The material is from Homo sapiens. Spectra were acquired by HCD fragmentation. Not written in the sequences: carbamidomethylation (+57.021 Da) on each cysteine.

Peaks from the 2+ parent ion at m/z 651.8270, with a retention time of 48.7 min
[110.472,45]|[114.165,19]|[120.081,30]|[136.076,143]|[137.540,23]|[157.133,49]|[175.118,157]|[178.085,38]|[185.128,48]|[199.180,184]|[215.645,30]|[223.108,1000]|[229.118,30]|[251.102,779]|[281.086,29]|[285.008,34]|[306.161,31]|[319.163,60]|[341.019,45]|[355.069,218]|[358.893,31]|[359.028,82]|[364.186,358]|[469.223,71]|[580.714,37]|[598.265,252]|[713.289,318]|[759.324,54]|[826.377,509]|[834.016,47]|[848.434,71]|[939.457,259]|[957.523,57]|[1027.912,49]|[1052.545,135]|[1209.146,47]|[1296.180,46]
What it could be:
1. SYLILDEYMR - 90%
PTMs: none
Elemental formula: C59H91N13O18S
Monoisotopic mass: 1301.6326 Da
Precursor error: +5.3 ppm
Bonds covered: 8 of 9
Organism: Homo sapiens
Measured neutral mass: 1301.639 Da
Residues the ladder does not order: S1-Y2
Explained peaks:
  175.118 y1 +R
  306.161 y2 +M
  469.223 y3 +Y
  598.265 y4 +E
  713.289 y5 +D
  826.377 y6 +L
  939.457 y7 +I
  1052.545 y8 +L
  251.102 b2 +SY
  364.186 b3 +L
  223.108 a2
  229.118 int. LD
  136.076 Y immonium